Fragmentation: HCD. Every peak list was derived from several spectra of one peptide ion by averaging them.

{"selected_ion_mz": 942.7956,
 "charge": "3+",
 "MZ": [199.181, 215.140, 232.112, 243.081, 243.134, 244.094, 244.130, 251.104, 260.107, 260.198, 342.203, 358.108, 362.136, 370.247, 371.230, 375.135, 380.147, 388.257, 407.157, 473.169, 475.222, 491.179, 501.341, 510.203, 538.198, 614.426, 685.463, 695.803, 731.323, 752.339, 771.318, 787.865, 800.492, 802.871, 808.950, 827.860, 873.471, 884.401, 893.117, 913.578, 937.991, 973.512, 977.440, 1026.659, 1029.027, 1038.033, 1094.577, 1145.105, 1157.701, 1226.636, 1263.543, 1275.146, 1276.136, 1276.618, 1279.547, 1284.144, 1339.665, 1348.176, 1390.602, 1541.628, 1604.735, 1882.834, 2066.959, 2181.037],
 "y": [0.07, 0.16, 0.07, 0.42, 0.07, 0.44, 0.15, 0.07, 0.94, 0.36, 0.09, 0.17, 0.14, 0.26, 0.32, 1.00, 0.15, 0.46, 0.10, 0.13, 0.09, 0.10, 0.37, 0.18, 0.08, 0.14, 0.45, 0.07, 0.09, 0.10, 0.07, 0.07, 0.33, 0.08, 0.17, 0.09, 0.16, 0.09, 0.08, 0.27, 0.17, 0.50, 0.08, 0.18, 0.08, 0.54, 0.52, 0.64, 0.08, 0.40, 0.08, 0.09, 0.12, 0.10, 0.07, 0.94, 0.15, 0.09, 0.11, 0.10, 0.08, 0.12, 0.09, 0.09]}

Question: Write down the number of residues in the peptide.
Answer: Peptide length = 24 residues.

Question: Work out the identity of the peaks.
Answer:
260.20	y2
388.26	y3
501.34	y4
614.43	y5
685.46	y6
800.49	y7
913.58	y8
1026.66	y9
1157.70	y10
808.95	y14(2+)
873.47	y15(2+)
937.99	y16(2+)
973.51	y17(2+)
1038.03	y18(2+)
1094.58	y19(2+)
1145.11	y20(2+)
1226.64	y21(2+)
1348.18	y23(2+)
260.11	b2
375.14	b3
538.20	b4
370.25	y3-H2O
371.23	y3-NH3
1029.03	y18-H2O(2+)
1275.15	y22-H2O(2+)
1339.67	y23-NH3(2+)
243.08	b2-NH3
358.11	b3-NH3
232.11	a2
510.20	a4
215.14	int(TL)
243.13	int(LE)
244.09	int(QD)
342.20	int(LLD)
362.14	int(DYT-H2O)
380.15	int(DYT)
407.16	int(QDY)

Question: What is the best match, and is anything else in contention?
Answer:
1) MQDYTLEAEEGRDMMLLDALIQLK (0.99)

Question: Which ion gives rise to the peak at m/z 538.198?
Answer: Peak at m/z 538.198, assigned b4: the first 4 residues (MQDY), charge 1+.

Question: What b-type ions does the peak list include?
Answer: b2, b3 and b4.

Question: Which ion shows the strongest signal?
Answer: At m/z 375.135 the ion is b3, which denotes the first 3 residues (MQD), charge 1+.